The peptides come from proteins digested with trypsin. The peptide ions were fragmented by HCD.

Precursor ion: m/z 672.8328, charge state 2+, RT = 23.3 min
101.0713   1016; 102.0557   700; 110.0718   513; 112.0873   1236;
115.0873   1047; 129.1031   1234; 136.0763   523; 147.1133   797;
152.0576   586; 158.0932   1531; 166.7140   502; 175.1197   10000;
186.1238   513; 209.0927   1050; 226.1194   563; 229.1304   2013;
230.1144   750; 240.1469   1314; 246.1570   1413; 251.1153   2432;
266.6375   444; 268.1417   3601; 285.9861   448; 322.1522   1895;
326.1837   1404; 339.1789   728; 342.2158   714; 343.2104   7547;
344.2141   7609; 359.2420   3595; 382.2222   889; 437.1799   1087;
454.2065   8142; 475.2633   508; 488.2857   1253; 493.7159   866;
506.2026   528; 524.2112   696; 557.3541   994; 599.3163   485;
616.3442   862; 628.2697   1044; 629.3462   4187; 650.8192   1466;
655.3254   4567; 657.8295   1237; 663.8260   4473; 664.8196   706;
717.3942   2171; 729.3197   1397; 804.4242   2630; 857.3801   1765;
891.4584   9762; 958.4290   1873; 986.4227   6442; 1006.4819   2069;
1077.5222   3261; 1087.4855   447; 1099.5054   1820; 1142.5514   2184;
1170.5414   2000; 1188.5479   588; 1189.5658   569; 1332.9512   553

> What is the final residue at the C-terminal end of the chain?
Arginine [R].

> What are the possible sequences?
[-17.0265]-QRADSSTQELAR
Estimated probability: 99%

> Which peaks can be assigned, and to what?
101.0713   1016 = Imm-Q; 102.0557   700 = Imm-E; 110.0718   513 = none; 112.0873   1236 = Imm-R-NH3;
115.0873   1047 = none; 129.1031   1234 = none; 136.0763   523 = none; 147.1133   797 = none;
152.0576   586 = none; 158.0932   1531 = y1-NH3; 166.7140   502 = none; 175.1197   10000 = y1;
186.1238   513 = none; 209.0927   1050 = none; 226.1194   563 = none; 229.1304   2013 = y2-NH3;
230.1144   750 = int. TQ; 240.1469   1314 = a2; 246.1570   1413 = y2; 251.1153   2432 = b2-NH3;
266.6375   444 = none; 268.1417   3601 = b2; 285.9861   448 = none; 322.1522   1895 = b3-NH3;
326.1837   1404 = none; 339.1789   728 = b3; 342.2158   714 = y3-NH3; 343.2104   7547 = none;
344.2141   7609 = none; 359.2420   3595 = y3; 382.2222   889 = none; 437.1799   1087 = b4-NH3;
454.2065   8142 = b4; 475.2633   508 = none; 488.2857   1253 = y4; 493.7159   866 = b9++;
506.2026   528 = none; 524.2112   696 = b5-NH3; 557.3541   994 = none; 599.3163   485 = y5-NH3;
616.3442   862 = y5; 628.2697   1044 = b6; 629.3462   4187 = none; 650.8192   1466 = none;
655.3254   4567 = none; 657.8295   1237 = none; 663.8260   4473 = p-H2O++; 664.8196   706 = none;
717.3942   2171 = y6; 729.3197   1397 = b7; 804.4242   2630 = y7; 857.3801   1765 = b8;
891.4584   9762 = y8; 958.4290   1873 = a9; 986.4227   6442 = b9; 1006.4819   2069 = y9;
1077.5222   3261 = y10; 1087.4855   447 = none; 1099.5054   1820 = b10; 1142.5514   2184 = a11;
1170.5414   2000 = b11; 1188.5479   588 = none; 1189.5658   569 = none; 1332.9512   553 = none